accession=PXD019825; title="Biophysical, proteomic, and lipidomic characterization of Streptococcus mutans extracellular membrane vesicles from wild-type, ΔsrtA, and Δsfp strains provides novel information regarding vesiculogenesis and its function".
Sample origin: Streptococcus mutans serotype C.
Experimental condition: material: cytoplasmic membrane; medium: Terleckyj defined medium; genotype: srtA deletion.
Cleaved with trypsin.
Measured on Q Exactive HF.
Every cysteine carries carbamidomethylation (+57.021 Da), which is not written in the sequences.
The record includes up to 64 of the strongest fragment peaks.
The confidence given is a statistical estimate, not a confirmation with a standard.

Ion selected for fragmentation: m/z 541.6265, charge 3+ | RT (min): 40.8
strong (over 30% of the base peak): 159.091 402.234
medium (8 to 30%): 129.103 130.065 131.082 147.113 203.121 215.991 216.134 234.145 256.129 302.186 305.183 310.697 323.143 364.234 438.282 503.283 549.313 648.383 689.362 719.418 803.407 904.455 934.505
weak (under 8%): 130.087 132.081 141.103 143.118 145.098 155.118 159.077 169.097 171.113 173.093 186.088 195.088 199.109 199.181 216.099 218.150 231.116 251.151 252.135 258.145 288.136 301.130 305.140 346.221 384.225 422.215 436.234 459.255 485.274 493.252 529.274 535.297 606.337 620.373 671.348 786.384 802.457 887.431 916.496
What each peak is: y1 at 147.113, y2 at 234.145, y3 at 305.183, y4 at 402.234, y5 at 503.283, y6 at 689.362, y7 at 803.407, y8 at 904.455, b3 at 364.234, b5 at 549.313, b6 at 648.383, b7 at 719.418, b9 at 934.505, y1-H2O at 129.103, y1-NH3 at 130.087, y2-H2O at 216.134, y4-H2O at 384.225, y5-H2O at 485.274, y6-H2O at 671.348, y7-NH3 at 786.384, y8-NH3 at 887.431, y10-NH3²⁺ at 529.274, b3-H2O at 346.221, b8-H2O at 802.457, b9-H2O at 916.496, a2 at 199.181, AS-CO internal at 131.082, PA-CO internal at 141.103, VA-CO internal at 143.118, AT-CO internal at 145.098, AS internal at 159.077, PA internal at 169.097, VA internal at 171.113, AT internal at 173.093, GQ internal at 186.088, HG internal at 195.088, TP internal at 199.109, TN internal at 216.099, LH internal at 251.151, PAS internal at 256.129, WT internal at 288.136, NW internal at 301.130, HGQV internal at 422.215, LHGQ internal at 436.234, imm. W at 159.091
Peptide call: LLHGQVATNWTPASK (almost certain, 99%)
Modified residues: none
Calculated mass: 1621.8576 Da
Cleavages seen: 11 of 14
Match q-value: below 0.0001
Protein: PTS system mannose-specific EIIAB component (IGS65_009095, A0AAX1K2V9)
Protein's organism: Streptococcus mutans
Precursor neutral mass: 1621.858 Da
Order not shown by the fragments: L1-H3, G4-Q5